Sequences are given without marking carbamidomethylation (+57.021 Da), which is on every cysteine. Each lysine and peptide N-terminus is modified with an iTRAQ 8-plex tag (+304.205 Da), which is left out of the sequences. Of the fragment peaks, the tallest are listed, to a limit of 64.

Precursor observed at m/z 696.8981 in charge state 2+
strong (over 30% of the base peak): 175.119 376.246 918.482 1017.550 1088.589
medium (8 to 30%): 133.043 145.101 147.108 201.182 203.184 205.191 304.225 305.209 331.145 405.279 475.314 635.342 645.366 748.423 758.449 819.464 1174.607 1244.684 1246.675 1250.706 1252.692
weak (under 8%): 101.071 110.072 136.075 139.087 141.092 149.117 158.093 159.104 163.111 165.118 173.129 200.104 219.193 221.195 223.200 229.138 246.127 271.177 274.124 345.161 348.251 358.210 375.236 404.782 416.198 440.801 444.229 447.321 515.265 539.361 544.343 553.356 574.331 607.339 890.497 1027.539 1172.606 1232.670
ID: AVCLAAQSIR
Estimated confidence: 0.99
Mods: only the fixed ones; Chemical formula: C52[13C]7H105N18[15N]O17S; Precursor error: -3.2 ppm; Share of listed intensity explained: 57%; Bonds covered: 8 of 9; Observed mass: 1391.782 Da
Identified fragments:
ion	m/z
b8-NH3	1088.589
b1	376.246
y9	1017.550
y1	175.119
y8	918.482
b2	475.314
y6	645.366
b3	635.342
y7	758.449
b5	819.464
b4	748.423
C(cam) immonium	133.043
intact tag	305.209
y5	574.331
y3	375.236
y1-NH3	158.093
int. CLAA	416.198
a2	447.321
y2-NH3	271.177
Q immonium	101.071
a1	348.251
b6	890.497
int. AQ	200.104
y3-NH3	358.210

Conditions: The sample material stems from Capra hircus. Recorded for this sample: strain: Anhui white goat; material: ovary; itraq mix: prepubertal and pubertal ovaries. Proteolysis was carried out with trypsin. Run on Q Exactive HF.